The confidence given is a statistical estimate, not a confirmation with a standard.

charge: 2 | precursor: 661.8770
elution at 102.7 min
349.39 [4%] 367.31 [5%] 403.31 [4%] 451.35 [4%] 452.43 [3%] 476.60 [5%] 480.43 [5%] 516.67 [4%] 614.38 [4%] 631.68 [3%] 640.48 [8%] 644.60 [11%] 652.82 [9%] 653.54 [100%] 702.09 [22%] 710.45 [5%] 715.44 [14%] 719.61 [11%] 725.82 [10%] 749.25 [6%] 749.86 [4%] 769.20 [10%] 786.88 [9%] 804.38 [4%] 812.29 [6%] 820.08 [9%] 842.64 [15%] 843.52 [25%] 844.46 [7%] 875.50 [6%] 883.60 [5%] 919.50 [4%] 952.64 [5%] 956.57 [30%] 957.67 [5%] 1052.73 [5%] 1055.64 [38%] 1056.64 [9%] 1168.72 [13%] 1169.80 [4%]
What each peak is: 451.35 [y3+], 614.38 [y4+], 715.44 [y5+], 843.52 [y6+], 956.57 [y7+], 1055.64 [y8+], 1168.72 [y9+], 367.31 [b3+], 480.43 [b4+], 349.39 [b3-H2O+], 652.82 [p-H2O++], 844.46 [y6+ 13C], 957.67 [y7+ 13C], 1056.64 [y8+ 13C], 1169.80 [y9+ 13C]
Interpretation: [+26.0157]-KLVIQTYFER
Assignment confidence: probable, 85%
Modified residues: an acetaldehyde adduct on the N-terminus
Mass error: +0.0 ppm
Intensity explained: 39%
Bond coverage: 7 of 9
Protein match: 5-methyltetrahydropteroyltriglutamate--homocysteine methyltransferase (metE, A6QE38)
Species: Staphylococcus aureus

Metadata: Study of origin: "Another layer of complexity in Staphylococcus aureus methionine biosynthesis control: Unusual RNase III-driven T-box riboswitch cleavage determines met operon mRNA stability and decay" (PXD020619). Sample organism: Staphylococcus aureus subsp. aureus str. Newman. Peptides were generated by digestion with trypsin. These are CID spectra. Expect fragment mass errors of up to 0.5 m/z.